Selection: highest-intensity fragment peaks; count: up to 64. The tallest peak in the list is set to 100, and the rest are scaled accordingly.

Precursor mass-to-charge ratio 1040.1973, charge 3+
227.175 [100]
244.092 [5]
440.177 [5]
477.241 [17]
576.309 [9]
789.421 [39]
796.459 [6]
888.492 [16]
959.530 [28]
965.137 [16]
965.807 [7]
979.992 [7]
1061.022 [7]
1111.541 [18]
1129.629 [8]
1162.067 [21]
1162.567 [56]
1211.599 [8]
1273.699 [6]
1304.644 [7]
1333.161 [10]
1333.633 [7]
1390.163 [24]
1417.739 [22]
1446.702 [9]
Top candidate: ILLN(deam)GANVTTYTSNTHGSGSGIAVGGVVGGSTR (70%) / ILLNGAN(deam)VTTYTSNTHGSGSGIAVGGVVGGSTR (15%)
From protein: Intermediate filament protein ifc-2 (ifc-2, Q21067); Protein positions: 390-422; Precursor neutral mass: 3117.570 Da
Annotated peaks, taking the likeliest candidate: y5 = 477.241 | y6 = 576.309 | y9 = 789.421 | y10 = 888.492 | y11 = 959.530 | y13 = 1129.629 | y15 = 1273.699 | y17 = 1417.739 | y23++ = 1061.022 | y24++ = 1111.541 | y25++ = 1162.067 | y26++ = 1211.599 | y30++ = 1390.163 | y31++ = 1446.702 | b2 = 227.175 | b8 = 796.459 | int. N(deam)GA = 244.092 | y25++ M+1 = 1162.567

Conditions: Source organism: Caenorhabditis elegans. Experimental condition: material: whole animals, neuronal proteins labelled by TurboID; genotype: pan-neuronal pkc-1(A160E) gain of function; pan-neuronal TurboID; time: young adult; extract: streptavidin-enriched proteins, total peptides. The proteins underwent trypsin digestion. Recorded with HCD fragmentation (instrument: Q Exactive HF).